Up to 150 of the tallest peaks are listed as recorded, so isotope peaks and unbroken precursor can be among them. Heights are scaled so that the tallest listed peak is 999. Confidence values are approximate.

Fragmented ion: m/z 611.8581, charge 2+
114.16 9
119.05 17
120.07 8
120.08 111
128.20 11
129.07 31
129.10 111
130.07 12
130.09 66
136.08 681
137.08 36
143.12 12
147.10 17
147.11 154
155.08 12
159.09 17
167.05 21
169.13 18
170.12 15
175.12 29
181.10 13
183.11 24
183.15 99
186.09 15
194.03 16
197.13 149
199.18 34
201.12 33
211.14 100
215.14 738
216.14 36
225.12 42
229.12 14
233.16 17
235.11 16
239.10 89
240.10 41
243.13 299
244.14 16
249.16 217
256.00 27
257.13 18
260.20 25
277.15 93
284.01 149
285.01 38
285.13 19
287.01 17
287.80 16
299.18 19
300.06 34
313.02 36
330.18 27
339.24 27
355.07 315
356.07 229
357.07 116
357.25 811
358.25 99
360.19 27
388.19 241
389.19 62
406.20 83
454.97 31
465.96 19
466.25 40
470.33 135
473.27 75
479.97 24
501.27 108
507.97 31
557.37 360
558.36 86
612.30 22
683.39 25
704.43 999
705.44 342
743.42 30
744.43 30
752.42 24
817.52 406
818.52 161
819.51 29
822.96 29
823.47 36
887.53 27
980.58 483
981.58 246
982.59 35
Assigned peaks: 147.11 is y1 +K; 260.20 is y2 +I; 357.25 is y3 +P; 470.33 is y4 +L; 557.37 is y5 +S; 704.43 is y6 +F; 817.52 is y7 +L; 980.58 is y8 +Y; 243.13 is b2 +EI; 406.20 is b3 +Y; 129.10 is y1-H2O; 130.09 is y1-NH3; 339.24 is y3-H2O; 225.12 is b2-H2O; 388.19 is b3-H2O; 501.27 is b4-H2O; 215.14 is a2; 183.11 is int(SL-H2O); 183.15 is int(LP-CO); 201.12 is int(SL); 211.14 is int(LP); 235.11 is int(FS); 249.16 is int(IY-CO); 277.15 is int(IY); 120.08 is immonium F; 136.08 is immonium Y; 137.08 is immonium Y iso1; 216.14 is a2 iso1; 244.14 is b2 iso1; 358.25 is y3 iso1; 705.44 is y6 iso1; 818.52 is y7 iso1; 981.58 is y8 iso1
Rank 1: EIYLFSLPIK
Confidence: firm
Close rivals: none
PTMs: none | Calculated monoisotopic mass: 1221.7009 Da | From protein: Small ribosomal subunit protein uS5 (RPS2, P15880) | Protein positions: 80-89 | Residues the ladder does not order: E1-I2

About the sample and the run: Sampled organism(s): Homo sapiens. Peptide fragmentation: HCD.